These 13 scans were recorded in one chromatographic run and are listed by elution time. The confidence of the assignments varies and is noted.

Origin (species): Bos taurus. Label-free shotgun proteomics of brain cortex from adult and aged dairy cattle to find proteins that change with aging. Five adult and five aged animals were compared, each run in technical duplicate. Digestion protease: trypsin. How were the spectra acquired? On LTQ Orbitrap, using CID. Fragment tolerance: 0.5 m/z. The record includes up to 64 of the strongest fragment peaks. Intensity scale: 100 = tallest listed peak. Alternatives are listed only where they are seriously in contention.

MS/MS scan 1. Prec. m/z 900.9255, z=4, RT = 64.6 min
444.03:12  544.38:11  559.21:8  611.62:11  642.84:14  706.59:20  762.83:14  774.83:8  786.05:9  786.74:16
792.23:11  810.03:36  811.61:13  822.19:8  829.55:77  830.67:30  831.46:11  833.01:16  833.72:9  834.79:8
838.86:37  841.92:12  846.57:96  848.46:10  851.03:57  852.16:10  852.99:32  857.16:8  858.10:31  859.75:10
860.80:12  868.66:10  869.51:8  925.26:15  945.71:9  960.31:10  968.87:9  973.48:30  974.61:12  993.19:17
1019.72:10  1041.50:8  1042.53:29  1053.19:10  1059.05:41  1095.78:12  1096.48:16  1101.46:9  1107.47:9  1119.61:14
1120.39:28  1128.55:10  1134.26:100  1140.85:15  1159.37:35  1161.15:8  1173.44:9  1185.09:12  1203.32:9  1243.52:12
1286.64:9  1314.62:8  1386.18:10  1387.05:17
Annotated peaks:
544.38,y6+
829.55,y9+
830.67,y9+ iso1
852.99,b25+++
973.48,y11+
974.61,y11+ iso1
1019.72,b31+++
1134.26,y35+++
1159.37,b22++
1243.52,b24++
1386.18,b28++ or y29-H2O++
Best hit: AEPEPTEGAEGKPEPPKDAEQEPAAASGPSTGGDAPK via the M+1 peak (50%); or AEPEPTEGAEGKPEPPKDAEQ[Deamidated]EPAAASGPSTGGDAPK (30%)
A deamidated peptide is hard to tell from a heavier isotope of the unmodified one.

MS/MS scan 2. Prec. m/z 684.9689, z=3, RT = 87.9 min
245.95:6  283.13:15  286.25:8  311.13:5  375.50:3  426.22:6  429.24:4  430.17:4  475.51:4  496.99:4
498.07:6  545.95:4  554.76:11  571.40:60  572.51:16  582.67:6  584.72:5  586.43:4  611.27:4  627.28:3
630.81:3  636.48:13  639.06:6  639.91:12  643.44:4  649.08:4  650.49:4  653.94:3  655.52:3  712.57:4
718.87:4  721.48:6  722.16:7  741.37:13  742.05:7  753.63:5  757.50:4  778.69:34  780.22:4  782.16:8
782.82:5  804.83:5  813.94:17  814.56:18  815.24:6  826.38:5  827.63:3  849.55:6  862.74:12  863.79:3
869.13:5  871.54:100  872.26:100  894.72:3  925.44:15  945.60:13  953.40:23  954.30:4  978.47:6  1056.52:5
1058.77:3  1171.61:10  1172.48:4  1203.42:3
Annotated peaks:
283.13,a2+
311.13,b2+
426.22,b3+
571.40,y5+
572.51,y5+ iso1
611.27,b5+
639.91,y11++
721.48,y12++
741.37,b12++
778.69,y13++
813.94,y14++
849.55,y7+
862.74,y15-H2O++ or y15-NH3++
871.54,y15++
872.26,b7-NH3+
953.40,y16++
978.47,y8+
1056.52,b9-H2O+
1203.42,b10+
Best hit: FYDANYDGKEYDPVEAR via the M+1 peak (75%); or FYDAN[Deamidated]YDGKEYDPVEAR (10%)
A deamidated peptide is hard to tell from a heavier isotope of the unmodified one.
Protein: Microtubule-associated protein RP/EB family member 2 (MAPRE2, Q3SZP2)

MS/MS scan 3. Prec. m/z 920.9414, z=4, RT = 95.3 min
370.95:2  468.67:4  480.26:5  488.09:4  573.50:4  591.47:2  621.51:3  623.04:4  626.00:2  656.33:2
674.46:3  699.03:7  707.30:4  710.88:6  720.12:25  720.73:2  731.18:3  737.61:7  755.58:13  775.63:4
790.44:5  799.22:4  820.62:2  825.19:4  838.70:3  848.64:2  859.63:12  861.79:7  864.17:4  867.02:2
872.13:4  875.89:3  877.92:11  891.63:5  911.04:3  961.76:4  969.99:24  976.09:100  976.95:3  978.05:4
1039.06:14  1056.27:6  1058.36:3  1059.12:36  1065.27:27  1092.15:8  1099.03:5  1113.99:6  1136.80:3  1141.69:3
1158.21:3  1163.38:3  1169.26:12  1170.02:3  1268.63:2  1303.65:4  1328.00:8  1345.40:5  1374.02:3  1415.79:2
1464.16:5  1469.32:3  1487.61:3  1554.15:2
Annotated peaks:
488.09,b5+
656.33,b7+
720.12,y13++
755.58,b8+
969.99,y27-H2O+++
976.09,y27+++ or b19-H2O++
1059.12,y30-H2O+++
1065.27,y30+++
Best hit: AVSETPAVPPVSEDEDDDDDGTPPPVIAPRPEHTK via the M+1 peak (90%)
Formula: C157H243N41O61 | Bond coverage: 4 of 34 | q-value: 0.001 | Protein: Serine/threonine-protein kinase PAK 1 (PAK1, Q08E52)

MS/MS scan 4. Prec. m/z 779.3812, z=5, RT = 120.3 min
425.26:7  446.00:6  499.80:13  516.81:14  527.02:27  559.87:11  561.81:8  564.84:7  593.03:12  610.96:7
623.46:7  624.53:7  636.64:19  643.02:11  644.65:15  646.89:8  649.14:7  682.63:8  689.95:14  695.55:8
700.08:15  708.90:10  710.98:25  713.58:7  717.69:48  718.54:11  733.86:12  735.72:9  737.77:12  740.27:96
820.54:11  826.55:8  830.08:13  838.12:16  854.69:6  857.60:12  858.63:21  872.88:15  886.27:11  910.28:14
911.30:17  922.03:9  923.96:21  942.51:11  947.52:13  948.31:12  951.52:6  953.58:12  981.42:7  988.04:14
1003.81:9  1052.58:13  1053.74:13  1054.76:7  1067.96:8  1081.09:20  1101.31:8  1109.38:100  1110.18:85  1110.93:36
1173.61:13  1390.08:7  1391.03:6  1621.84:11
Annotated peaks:
527.02,b11++
610.96,b13++
695.55,y13++
717.69,b15++
740.27,y8+
838.12,b17++
942.51,b27+++
947.52,y10-H2O+ or y27+++
951.52,b10+
953.58,y18++
1052.58,b11+
1101.31,b23++
1109.38,y21++
Best hit: SPSPTVHASSTPAVNIQPDVSGAWDWHTKPGGFGMGSK via the M+2 peak (75%); or SPSPTVHASSTPAVN[Deamidated]IQPDVSGAWDWHTKPGGFGMGSK via the M+1 peak (10%); or SPSPTVHASSTPAVNIQ[Deamidated]PDVSGAWDWHTKPGGFGMGSK via the M+1 peak (5%)
A deamidated peptide is hard to tell from a heavier isotope of the unmodified one.
Protein: Auxilin (DNAJC6, Q27974)

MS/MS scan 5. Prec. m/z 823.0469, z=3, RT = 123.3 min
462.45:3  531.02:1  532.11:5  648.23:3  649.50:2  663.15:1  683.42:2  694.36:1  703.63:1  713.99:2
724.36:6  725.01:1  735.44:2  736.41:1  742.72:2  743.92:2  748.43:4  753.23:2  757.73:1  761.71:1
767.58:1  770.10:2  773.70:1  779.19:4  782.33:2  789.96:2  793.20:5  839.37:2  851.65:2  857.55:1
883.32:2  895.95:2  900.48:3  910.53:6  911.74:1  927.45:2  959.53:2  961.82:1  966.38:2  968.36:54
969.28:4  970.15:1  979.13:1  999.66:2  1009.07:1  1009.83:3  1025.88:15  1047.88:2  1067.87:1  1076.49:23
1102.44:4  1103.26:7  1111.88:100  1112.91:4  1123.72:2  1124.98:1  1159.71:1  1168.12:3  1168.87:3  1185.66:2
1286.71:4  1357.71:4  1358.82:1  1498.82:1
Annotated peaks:
462.45,y4+
532.11,b5+
724.36,y6+
748.43,y13++
839.37,y7+
910.53,y8+
959.53,y17-H2O++
968.36,y17++
1025.88,y18++
1076.49,y19++
1111.88,y20++
1168.87,y21++
Best hit: MIATDPDDIHAYN[Deamidated]VADFDSLSR (65%)

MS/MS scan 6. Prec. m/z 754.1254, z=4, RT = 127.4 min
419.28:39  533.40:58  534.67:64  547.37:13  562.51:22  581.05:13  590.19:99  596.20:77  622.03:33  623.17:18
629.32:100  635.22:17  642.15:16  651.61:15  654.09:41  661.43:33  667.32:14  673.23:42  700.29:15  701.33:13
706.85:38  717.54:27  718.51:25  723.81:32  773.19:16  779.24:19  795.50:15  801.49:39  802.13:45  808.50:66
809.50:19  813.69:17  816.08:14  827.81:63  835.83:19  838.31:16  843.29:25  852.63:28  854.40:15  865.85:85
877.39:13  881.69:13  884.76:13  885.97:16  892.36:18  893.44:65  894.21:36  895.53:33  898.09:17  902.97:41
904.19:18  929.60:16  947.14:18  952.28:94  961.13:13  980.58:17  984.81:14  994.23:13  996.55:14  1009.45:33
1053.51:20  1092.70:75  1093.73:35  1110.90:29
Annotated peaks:
419.28,y3+
533.40,y4+
622.03,b11++
654.09,b18+++
661.43,y5+
673.23,b19+++
706.85,y13++ or b20+++
801.49,b14++
808.50,y6+
809.50,y6+ iso1
827.81,b23+++
885.97,y16++
895.53,y7+
929.60,y17++
952.28,b17++
980.58,b18++ or b8-NH3+
996.55,y8+
1009.45,b19++
1053.51,y9+
Best hit: HQFRPSFPASSPYVTTVGGTSFQNPFR via the M+1 peak (40%); or HQFR[Deamidated]PSFPASSPYVTTVGGTSFQNPFR (20%); or HQ[Deamidated]FRPSFPASSPYVTTVGGTSFQNPFR (20%)
Protein: Tripeptidyl-peptidase 1 (TPP1, Q0V8B6)

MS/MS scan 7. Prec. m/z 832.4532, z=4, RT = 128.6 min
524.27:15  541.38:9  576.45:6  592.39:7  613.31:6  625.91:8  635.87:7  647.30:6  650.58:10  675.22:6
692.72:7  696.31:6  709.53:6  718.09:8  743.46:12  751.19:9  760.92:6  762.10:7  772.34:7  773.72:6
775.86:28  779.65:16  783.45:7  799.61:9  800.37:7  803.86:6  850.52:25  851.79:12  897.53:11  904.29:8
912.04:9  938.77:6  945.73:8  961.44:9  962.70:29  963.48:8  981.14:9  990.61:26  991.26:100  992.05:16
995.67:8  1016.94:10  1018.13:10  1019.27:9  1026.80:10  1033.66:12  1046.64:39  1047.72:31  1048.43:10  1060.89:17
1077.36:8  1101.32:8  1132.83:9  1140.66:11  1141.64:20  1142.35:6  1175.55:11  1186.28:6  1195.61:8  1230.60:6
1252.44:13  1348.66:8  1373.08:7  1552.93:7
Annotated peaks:
650.58,y5+
850.52,y7+
897.53,b15++
961.44,b16++
990.61,y25+++
1018.13,b26+++
1033.66,b9-NH3+ or y26+++
1046.64,y9+
1047.72,y9+ iso1
1060.89,b27+++
1140.66,b19++
1175.55,y10+
1186.28,y20-H2O++
1373.08,y23++
1552.93,b13+
Best hit: DIKPQLELIEDEEKLKQTEPVEAYVIQK via the M+1 peak (70%); or DIKPQLELIEDEEKLKQ[Deamidated]TEPVEAYVIQK (15%)
A deamidated peptide is hard to tell from a heavier isotope of the unmodified one.
Protein: Microtubule associated protein 1B (MAP1B, A0A3Q1MTY6)

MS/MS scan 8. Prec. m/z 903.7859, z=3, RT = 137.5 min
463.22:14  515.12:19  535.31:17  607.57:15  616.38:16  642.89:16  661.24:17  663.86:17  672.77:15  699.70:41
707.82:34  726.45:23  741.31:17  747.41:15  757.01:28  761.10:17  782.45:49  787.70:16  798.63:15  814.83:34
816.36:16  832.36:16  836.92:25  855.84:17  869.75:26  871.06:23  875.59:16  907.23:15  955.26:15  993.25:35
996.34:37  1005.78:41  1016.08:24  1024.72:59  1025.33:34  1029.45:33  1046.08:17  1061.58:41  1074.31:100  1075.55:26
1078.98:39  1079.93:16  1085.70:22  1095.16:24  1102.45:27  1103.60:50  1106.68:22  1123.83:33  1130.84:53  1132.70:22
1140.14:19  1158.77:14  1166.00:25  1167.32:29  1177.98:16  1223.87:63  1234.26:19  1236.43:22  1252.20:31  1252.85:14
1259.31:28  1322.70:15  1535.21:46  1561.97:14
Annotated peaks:
616.38,y10++
661.24,b5+
672.77,y11++
699.70,y6+
814.83,y14++
816.36,y20+++
1005.78,b16++
1024.72,y17++
1074.31,y18++
1103.60,y9+
1130.84,y19++
1167.32,b19++
1223.87,y20++
Best hit: YVWLVYEQEGPLKC[Carbamidomethyl]DEPILSNR via the M+1 peak (75%); or YVWLVYEQ[Deamidated]EGPLKC[Carbamidomethyl]DEPILSNR (15%)
A deamidated peptide is hard to tell from a heavier isotope of the unmodified one.
Protein: Phosphatidylethanolamine-binding protein 1 (PEBP1, P13696)

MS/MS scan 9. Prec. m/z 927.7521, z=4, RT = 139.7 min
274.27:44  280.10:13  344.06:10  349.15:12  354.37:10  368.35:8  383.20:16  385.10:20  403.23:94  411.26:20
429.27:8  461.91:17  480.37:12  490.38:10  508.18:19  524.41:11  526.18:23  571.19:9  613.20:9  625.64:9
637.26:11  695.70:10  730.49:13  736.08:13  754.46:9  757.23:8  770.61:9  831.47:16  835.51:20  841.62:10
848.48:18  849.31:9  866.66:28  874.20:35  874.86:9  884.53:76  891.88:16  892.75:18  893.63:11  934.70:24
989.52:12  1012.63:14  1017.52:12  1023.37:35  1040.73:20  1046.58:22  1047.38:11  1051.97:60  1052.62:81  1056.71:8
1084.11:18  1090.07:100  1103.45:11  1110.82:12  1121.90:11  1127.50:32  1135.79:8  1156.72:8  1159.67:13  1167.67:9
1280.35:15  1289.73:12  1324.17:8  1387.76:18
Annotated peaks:
383.20,y3-H2O+
571.19,y5+
835.51,y14++
934.70,y8+
1023.37,y27+++
1052.62,y28+++
1056.71,y18++
1090.07,y29+++
1103.45,b30+++
1135.79,y20++
1387.76,b25++
Best hit: VDLLLSTQPGREEGTSLELEHLNLQ[Deamidated]PHEGLLLR (45%); or VDLLLSTQPGREEGTSLELEHLN[Deamidated]LQPHEGLLLR (25%); or VDLLLSTQPGREEGTSLELEHLNLQPHEGLLLR via the M+1 peak (5%)

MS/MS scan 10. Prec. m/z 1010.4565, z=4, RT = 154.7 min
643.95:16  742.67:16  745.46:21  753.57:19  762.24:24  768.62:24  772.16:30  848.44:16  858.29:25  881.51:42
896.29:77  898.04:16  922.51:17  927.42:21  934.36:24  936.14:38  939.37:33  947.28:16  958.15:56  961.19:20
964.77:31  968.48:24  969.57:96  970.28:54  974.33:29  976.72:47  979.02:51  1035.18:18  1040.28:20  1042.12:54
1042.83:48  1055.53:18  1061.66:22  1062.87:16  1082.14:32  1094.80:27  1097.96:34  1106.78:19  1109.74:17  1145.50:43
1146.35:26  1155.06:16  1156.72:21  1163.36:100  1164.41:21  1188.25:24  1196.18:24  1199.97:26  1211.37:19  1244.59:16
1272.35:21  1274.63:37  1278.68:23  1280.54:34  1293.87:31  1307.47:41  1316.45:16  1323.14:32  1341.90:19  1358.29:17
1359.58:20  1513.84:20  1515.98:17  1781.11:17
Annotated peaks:
742.67,b13++
922.51,y8+
958.15,y17++
979.02,b17++
1042.12,y19++
1106.78,y20++ or y29+++
1163.36,y21++
1278.68,y23++
1515.98,b27++
Best hit: GQSSFSKEELETC[Carbamidomethyl]MVNQ[Deamidated]APGC[Carbamidomethyl]PDYSILSFMGAFHGR (30%); or GQSSFSKEELETC[Carbamidomethyl]MVN[Deamidated]QAPGC[Carbamidomethyl]PDYSILSFMGAFHGR (20%); or GQ[Deamidated]SSFSKEELETC[Carbamidomethyl]MVNQAPGC[Carbamidomethyl]PDYSILSFMGAFHGR (20%); or GQSSFSKEELETC[Carbamidomethyl]MVNQAPGC[Carbamidomethyl]PDYSILSFMGAFHGR via the M+1 peak (5%)

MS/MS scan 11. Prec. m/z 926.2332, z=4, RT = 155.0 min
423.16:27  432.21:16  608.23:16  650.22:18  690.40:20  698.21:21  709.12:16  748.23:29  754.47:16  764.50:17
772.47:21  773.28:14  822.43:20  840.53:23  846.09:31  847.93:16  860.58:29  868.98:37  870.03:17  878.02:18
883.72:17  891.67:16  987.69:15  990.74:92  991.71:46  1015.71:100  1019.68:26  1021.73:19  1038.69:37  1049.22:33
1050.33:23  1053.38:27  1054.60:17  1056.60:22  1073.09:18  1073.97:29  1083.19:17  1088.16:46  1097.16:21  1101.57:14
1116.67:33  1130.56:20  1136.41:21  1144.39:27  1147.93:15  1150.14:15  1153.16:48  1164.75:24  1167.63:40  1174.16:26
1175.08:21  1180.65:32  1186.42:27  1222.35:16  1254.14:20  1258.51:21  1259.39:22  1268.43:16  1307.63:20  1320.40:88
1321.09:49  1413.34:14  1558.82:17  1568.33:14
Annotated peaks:
754.47,y7+
764.50,b13++
846.09,b21+++
860.58,b7+
878.02,b15++ or b22-H2O+++
1038.69,y18++
1053.38,y10+
1073.97,b18++
1088.16,y19++
1116.67,y29+++
1130.56,b19++
1153.16,b30+++
1167.63,y11+
1259.39,b21-H2O++
1268.43,b21++
Best hit: LNKPFIFDTKPLIVQYEVNFQNGIEC[Carbamidomethyl]GGAYVK (90%)
Formula: C172H261N41O48S | Bond coverage: 10 of 31

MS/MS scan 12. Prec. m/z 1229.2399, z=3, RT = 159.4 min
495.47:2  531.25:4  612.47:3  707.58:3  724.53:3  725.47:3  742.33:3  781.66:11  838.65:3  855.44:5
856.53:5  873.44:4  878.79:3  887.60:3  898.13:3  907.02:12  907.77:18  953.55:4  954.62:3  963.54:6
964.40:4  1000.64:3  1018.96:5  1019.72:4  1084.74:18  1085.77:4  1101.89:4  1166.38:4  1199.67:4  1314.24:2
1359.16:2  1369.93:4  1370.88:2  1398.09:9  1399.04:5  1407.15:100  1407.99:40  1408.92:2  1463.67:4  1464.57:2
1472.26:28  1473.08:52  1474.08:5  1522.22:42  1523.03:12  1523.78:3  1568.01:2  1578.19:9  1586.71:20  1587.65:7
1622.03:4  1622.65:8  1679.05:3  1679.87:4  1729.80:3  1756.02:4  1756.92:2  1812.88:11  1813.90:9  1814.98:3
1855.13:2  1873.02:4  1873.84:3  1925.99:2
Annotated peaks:
531.25,y4+
724.53,b8-H2O+
725.47,b8-NH3+
742.33,b8+
781.66,y6+
855.44,b9-H2O+
856.53,b9-NH3+
873.44,b9+
907.02,y16++
963.54,y17++
1084.74,y9+
1101.89,y19++
1166.38,y20++
1199.67,y10+
1369.93,y12+
1370.88,y12+ iso1
1398.09,y24-H2O++
1407.15,y24++
1473.08,y25++
1578.19,b29++ or y27-H2O++
1586.71,y27++
1622.65,y28++
1729.80,y30++
1756.02,y15+
1756.92,y15+ iso1
1812.88,y16+
1813.90,y16+ iso1
1925.99,y17+
Best hit: IGGTNAEVMPAQWEFQ[Deamidated]IGPC[Carbamidomethyl]EGIDMGDHLWVAR (75%); or IGGTNAEVMPAQ[Deamidated]WEFQIGPC[Carbamidomethyl]EGIDMGDHLWVAR (15%)
The fragments leave the site open.
Protein: Glutamine synthetase (GLUL, P15103)

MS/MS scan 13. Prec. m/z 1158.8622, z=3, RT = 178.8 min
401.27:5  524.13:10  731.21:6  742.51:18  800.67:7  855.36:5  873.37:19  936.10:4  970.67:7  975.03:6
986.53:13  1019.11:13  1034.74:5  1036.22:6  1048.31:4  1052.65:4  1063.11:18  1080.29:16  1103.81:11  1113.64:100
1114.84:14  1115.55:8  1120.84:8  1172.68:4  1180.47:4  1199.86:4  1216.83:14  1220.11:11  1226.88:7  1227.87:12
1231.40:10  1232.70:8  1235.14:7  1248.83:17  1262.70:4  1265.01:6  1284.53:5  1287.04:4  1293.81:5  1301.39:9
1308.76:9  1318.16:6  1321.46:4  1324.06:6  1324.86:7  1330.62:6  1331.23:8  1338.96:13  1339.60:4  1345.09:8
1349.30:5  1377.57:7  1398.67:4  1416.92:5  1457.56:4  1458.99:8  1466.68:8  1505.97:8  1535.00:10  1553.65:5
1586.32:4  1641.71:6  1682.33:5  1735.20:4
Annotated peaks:
524.13,y4+
742.51,y6+
873.37,y7+
970.67,y16++
986.53,y8+
1034.74,y17++
1063.11,y18++
1080.29,b20++
1113.64,y19++
1115.55,y9+
1120.84,b21-H2O++
1180.47,b22++
1216.83,y10+
1248.83,b12+
1301.39,b24++
1349.30,y24++
1535.00,b15+
Best hit: SNLFEDATSALVTGQSYENMVTEIMSMGYER via the M+1 peak (55%); or SNLFEDATSALVTGQSYEN[Deamidated]MVTEIMSMGYER (25%); or SNLFEDATSALVTGQ[Deamidated]SYENMVTEIMSMGYER (5%)
Protein: UV excision repair protein RAD23 homolog B (RAD23B, Q29RK4)